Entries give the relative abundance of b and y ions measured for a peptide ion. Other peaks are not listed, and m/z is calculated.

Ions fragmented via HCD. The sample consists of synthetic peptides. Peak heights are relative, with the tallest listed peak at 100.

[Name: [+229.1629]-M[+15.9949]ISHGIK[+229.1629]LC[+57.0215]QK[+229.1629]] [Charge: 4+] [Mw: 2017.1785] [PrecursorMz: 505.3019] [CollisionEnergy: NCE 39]
m/e | relative abundance | label
----- | ----- | -----
332.686 | 3 | y3(2+)
357.694 | 15 | b4(2+)
376.276 | 39 | y1
377.206 | 18 | b1
386.205 | 23 | b5(2+)
414.586 | 16 | b7(3+)
442.747 | 3 | b6(2+)
452.281 | 2 | b8(3+)
481.295 | 13 | y8(3+)
490.290 | 15 | b2
504.334 | 29 | y2
505.624 | 31 | b9(3+)
510.306 | 2 | y9(3+)
548.311 | 2 | b10(3+)
567.857 | 62 | y5(2+)
577.322 | 20 | b3
621.376 | 8 | b7(2+)
624.399 | 24 | y6(2+)
652.910 | 100 | y7(2+)
664.365 | 33 | y3
721.439 | 10 | y8(2+)
764.955 | 3 | y9(2+)
777.449 | 22 | y4
821.962 | 3 | b10(2+)
//

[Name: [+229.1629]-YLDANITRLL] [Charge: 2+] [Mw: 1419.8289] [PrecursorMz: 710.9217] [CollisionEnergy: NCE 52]
m/e | relative abundance | label
----- | ----- | -----
132.102 | 2 | y1
245.186 | 7 | y2
365.235 | 36 | y6(2+)
393.234 | 53 | b1
401.287 | 7 | y3
502.335 | 5 | y4
506.318 | 20 | b2
615.419 | 2 | y5
621.345 | 100 | b3
692.382 | 28 | b4
729.462 | 1 | y6
800.499 | 10 | y7
806.425 | 29 | b5
915.526 | 2 | y8
919.509 | 1 | b6
//

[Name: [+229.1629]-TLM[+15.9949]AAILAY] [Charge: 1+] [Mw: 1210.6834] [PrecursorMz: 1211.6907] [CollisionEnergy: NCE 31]
m/e | relative abundance | label
----- | ----- | -----
331.218 | 21 | b1
444.302 | 33 | b2
591.337 | 30 | b3
662.374 | 38 | b4
733.412 | 100 | b5
846.496 | 84 | b6
959.580 | 55 | b7
1030.617 | 29 | b8
//

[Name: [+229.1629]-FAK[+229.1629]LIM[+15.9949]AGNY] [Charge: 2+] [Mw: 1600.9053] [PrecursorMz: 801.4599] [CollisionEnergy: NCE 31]
m/e | relative abundance | label
----- | ----- | -----
182.081 | 3 | y1
296.124 | 7 | y2
353.146 | 4 | y3
377.239 | 19 | b1
424.183 | 4 | y4
448.276 | 13 | b2
516.354 | 100 | b5(2+)
571.218 | 6 | y5
589.872 | 69 | b6(2+)
625.391 | 39 | b7(2+)
653.901 | 35 | b8(2+)
684.302 | 2 | y6
710.923 | 81 | b9(2+)
797.386 | 2 | y7
805.534 | 18 | b3
918.618 | 21 | b4
1031.702 | 27 | b5
1154.644 | 4 | y8
1178.737 | 4 | b6
1225.681 | 8 | y9
1249.774 | 2 | b7
1306.796 | 2 | b8
//

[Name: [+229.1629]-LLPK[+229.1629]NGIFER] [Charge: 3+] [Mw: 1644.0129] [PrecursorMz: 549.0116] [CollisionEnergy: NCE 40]
m/e | relative abundance | label
----- | ----- | -----
175.119 | 100 | y1
226.119 | 3 | y3(2+)
304.162 | 6 | y2
343.254 | 88 | b1
451.230 | 8 | y3
455.828 | 19 | b4(2+)
456.338 | 68 | b2
512.850 | 13 | b5(2+)
541.360 | 73 | b6(2+)
546.822 | 3 | y7(2+)
564.314 | 3 | y4
595.348 | 76 | y8(2+)
597.902 | 36 | b7(2+)
621.336 | 12 | y5
651.890 | 39 | y9(2+)
671.437 | 15 | b8(2+)
735.378 | 11 | y6
735.958 | 21 | b9(2+)
1092.636 | 2 | y7
1189.689 | 16 | y8
1302.773 | 2 | y9
//

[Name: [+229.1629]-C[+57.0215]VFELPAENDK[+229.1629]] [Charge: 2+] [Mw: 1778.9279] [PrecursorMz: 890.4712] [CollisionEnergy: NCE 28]
m/e | relative abundance | label
----- | ----- | -----
376.276 | 68 | y1
390.201 | 28 | b1
489.269 | 25 | b2
491.303 | 5 | y2
605.346 | 15 | y3
636.338 | 18 | b3
734.388 | 6 | y4
765.380 | 57 | b4
878.464 | 80 | b5
902.478 | 100 | y6
1015.562 | 23 | y7
1046.554 | 3 | b7
1144.605 | 7 | y8
1175.597 | 6 | b8
1291.673 | 13 | y9
1390.742 | 7 | y10
1404.667 | 13 | b10
//

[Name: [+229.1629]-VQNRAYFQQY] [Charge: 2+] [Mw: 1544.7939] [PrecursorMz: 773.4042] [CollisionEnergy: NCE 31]
m/e | relative abundance | label
----- | ----- | -----
182.081 | 8 | y1
310.140 | 10 | y2
329.239 | 21 | b1
438.198 | 5 | y3
457.297 | 10 | b2
481.274 | 10 | b6(2+)
554.809 | 19 | b7(2+)
571.340 | 10 | b3
618.838 | 61 | b8(2+)
682.867 | 100 | b9(2+)
727.441 | 5 | b4
961.542 | 15 | b6
1089.511 | 12 | y8
1108.610 | 23 | b7
1217.570 | 54 | y9
1236.669 | 34 | b8
//

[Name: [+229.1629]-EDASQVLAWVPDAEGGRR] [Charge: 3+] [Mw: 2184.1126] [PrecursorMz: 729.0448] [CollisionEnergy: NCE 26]
m/e | relative abundance | label
----- | ----- | -----
175.119 | 6 | y1
223.135 | 16 | y4(2+)
323.175 | 100 | y6(2+)
359.213 | 2 | b1
380.688 | 2 | y7(2+)
429.215 | 30 | y8(2+)
445.263 | 5 | y4
474.240 | 11 | b2
478.749 | 6 | y9(2+)
571.789 | 6 | y10(2+)
607.307 | 3 | y11(2+)
645.343 | 4 | y6
663.849 | 4 | y12(2+)
760.367 | 12 | y7
856.447 | 14 | y16(2+)
857.422 | 38 | y8
859.436 | 13 | b6
913.961 | 5 | y17(2+)
956.491 | 4 | y9
972.520 | 5 | b7
1006.008 | 7 | b17(2+)
1043.557 | 22 | b8
1229.636 | 5 | b9
1328.705 | 6 | b10
1540.785 | 7 | b12
//

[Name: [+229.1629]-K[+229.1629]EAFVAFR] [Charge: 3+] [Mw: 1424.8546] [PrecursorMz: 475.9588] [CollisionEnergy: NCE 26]
m/e | relative abundance | label
----- | ----- | -----
175.119 | 39 | y1
294.218 | 7 | b1(2+)
358.739 | 26 | b2(2+)
394.258 | 21 | b3(2+)
467.792 | 19 | b4(2+)
492.293 | 6 | y4
517.326 | 40 | b5(2+)
552.845 | 100 | b6(2+)
626.379 | 41 | b7(2+)
639.361 | 10 | y5
710.398 | 15 | y6
839.441 | 7 | y7
//

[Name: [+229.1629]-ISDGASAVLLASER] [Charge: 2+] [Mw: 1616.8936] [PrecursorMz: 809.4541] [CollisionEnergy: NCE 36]
m/e | relative abundance | label
----- | ----- | -----
175.119 | 3 | y1
343.254 | 38 | b1
430.286 | 16 | b2
462.231 | 5 | y4
545.313 | 100 | b3
602.335 | 3 | b4
760.404 | 18 | b6
858.504 | 4 | y8
1016.573 | 2 | y10
1043.593 | 1 | b9
1073.595 | 64 | y11
1156.677 | 3 | b10
1188.622 | 9 | y12
1275.654 | 16 | y13
//